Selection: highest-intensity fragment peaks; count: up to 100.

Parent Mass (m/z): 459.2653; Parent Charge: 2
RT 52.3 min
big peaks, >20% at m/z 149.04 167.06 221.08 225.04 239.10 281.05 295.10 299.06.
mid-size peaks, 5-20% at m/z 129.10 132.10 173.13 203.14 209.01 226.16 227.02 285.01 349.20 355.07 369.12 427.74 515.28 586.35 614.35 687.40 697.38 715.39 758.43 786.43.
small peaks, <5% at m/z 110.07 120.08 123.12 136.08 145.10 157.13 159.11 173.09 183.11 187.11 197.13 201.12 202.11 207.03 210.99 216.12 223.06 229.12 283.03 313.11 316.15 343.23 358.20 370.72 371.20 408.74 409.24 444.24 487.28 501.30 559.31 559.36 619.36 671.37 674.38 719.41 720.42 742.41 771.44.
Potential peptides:
* RVMGAVTAL 90%
Chemical formula: C39H72N12O11S
Monoisotopic mass: 916.5164 Da
Explained intensity: 17%
Bonds covered: 5 of 8
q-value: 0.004
Protein match: NF-kappa-B inhibitor-like protein 1 (NFKBIL1, Q9UBC1)
Position in protein: 361-369
Observed mass: 916.516 Da
Order taken from the database: R1-G4
Marked peaks: [(132.10, "y1"), (203.14, "y2"), (444.24, "b4"), (515.28, "b5"), (614.35, "b6"), (715.39, "b7"), (358.20, "b7 2+"), (786.43, "b8"), (697.38, "b7-H2O"), (349.20, "b7-H2O 2+"), (487.28, "a5"), (586.35, "a6"), (687.40, "a7"), (758.43, "a8")]

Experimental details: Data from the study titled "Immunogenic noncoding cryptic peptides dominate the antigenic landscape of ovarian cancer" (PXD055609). This one is from Homo sapiens. Experimental condition: clinical group: metastatic ovarian cancer; extract: HLA class I immunopeptidome. Protease: none. Fragmentation was carried out by HCD, with Orbitrap Eclipse as the instrument.